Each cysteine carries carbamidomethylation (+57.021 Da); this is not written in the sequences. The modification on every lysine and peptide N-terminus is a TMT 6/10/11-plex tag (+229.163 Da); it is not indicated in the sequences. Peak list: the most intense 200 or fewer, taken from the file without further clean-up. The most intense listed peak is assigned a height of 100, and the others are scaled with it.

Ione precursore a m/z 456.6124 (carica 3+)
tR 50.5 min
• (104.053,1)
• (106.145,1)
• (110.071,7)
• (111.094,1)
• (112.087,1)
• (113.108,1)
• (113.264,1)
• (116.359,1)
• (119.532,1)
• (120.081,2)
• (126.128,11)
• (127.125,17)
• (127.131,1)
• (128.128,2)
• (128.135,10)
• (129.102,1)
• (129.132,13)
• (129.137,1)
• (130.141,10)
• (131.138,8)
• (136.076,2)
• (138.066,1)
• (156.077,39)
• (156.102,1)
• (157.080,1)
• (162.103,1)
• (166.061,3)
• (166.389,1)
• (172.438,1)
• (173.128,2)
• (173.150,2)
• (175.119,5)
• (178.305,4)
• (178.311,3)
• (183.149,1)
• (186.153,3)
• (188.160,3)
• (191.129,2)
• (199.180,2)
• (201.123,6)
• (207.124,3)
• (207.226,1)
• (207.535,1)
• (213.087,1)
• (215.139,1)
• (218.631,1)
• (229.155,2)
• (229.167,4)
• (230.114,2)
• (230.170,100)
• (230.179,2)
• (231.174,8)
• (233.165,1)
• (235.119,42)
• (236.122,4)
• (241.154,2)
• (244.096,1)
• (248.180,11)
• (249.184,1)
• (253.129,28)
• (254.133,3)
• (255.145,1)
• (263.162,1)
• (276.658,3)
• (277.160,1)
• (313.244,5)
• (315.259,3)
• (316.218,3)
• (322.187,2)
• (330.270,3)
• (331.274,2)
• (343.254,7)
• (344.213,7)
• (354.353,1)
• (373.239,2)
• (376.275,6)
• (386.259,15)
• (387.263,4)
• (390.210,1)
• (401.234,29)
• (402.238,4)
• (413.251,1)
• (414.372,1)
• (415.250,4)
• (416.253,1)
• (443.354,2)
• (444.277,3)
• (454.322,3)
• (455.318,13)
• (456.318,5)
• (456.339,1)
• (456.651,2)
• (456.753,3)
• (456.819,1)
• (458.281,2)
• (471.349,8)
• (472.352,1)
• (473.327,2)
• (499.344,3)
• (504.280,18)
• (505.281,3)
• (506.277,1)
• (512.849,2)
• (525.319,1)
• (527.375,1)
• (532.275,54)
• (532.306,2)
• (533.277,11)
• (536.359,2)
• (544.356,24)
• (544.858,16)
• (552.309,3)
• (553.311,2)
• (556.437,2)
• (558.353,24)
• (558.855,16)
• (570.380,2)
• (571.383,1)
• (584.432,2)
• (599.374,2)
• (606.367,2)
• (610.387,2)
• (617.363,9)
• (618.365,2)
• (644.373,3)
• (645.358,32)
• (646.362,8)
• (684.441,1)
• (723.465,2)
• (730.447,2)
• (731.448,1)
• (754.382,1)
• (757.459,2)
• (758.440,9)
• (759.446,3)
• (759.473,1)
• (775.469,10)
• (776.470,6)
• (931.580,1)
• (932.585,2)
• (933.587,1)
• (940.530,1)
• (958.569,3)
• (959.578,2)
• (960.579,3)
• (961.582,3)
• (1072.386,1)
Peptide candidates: {"NGMILKPH": "99%"}
Modifications: only the fixed ones; Chemical formula: C56[13C]8H108N14[15N]2O14S; Monoisotopic mass: 1366.8161 Da; Bonds covered: 7 of 7; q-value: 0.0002; Protein match: Large ribosomal subunit protein eL13 (Rpl13, P47963); Specificity: one end was not made by the enzyme; Residues whose order the peaks leave open: none
Assigned peaks:
mz,ion
104.05,Imm-M
110.07,Imm-H
126.13,reporter
127.13,reporter
127.13,reporter
128.13,reporter
128.14,reporter
129.13,reporter
129.14,reporter
130.14,reporter
131.14,reporter
138.07,y1-H2O
156.08,y1
157.08,y1 13C
230.17,intact tag
231.17,intact tag 13C
235.12,y2-H2O
236.12,y2-H2O 13C
253.13,y2
254.13,y2 13C
316.22,a1
344.21,b1
373.24,a2
401.23,b2
402.24,b2 13C
443.35,internal LK-CO
455.32,internal KP
456.32,internal KP 13C
471.35,internal LK
472.35,internal LK 13C
504.28,a3
505.28,a3 13C
532.28,b3
533.28,b3 13C
558.35,b6++
558.86,b6++ 13C
584.43,internal ILK
610.39,y3
617.36,a4
618.37,a4 13C
645.36,b4
646.36,b4 13C
723.47,y4
730.45,a5
731.45,a5 13C
758.44,b5
759.45,b5 13C

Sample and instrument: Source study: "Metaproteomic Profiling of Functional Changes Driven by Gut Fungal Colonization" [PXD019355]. The analysed material came from Mus musculus. The sample: material: jejunal tissue. Proteins were digested with trypsin. The spectra come from Orbitrap Fusion Lumos, and fragmentation was by HCD.